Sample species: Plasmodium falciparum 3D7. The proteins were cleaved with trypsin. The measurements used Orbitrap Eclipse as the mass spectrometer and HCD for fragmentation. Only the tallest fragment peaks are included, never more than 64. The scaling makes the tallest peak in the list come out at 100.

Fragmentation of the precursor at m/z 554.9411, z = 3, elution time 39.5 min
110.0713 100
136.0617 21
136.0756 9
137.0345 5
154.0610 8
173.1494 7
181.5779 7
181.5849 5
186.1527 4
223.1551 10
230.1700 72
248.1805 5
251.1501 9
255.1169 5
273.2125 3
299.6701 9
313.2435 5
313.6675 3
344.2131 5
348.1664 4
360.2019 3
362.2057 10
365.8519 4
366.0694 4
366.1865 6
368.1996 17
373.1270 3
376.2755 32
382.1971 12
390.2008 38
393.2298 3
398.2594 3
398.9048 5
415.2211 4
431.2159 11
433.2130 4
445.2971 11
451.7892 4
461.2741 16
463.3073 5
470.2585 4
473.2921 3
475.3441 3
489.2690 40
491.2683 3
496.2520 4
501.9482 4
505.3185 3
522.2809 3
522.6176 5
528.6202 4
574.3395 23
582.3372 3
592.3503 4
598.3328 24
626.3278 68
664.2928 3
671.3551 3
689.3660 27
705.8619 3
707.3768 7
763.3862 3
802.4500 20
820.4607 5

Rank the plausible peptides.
{"[TMT6plex]-C[Carbamidomethyl]VHHLDES[Phospho]K[TMT6plex]": 0.99}

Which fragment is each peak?
immonium H: 110.07
y2-H3PO4^2: 223.16
intact tag: 230.17
int HL: 251.15
b3^2: 313.67
a1: 362.21
y1: 376.28
b4^2: 382.20
b1: 390.20
y2-H3PO4: 445.30
a2: 461.27
y6-H3PO4^2: 470.26
b2: 489.27
b6^2: 496.25
parent-H3PO4^3: 522.28
parent-H3PO4^3 M+1: 522.62
y3-H3PO4: 574.34
a3: 598.33
b3: 626.33
y4-H3PO4: 689.37
b4: 763.39
y5-H3PO4: 802.45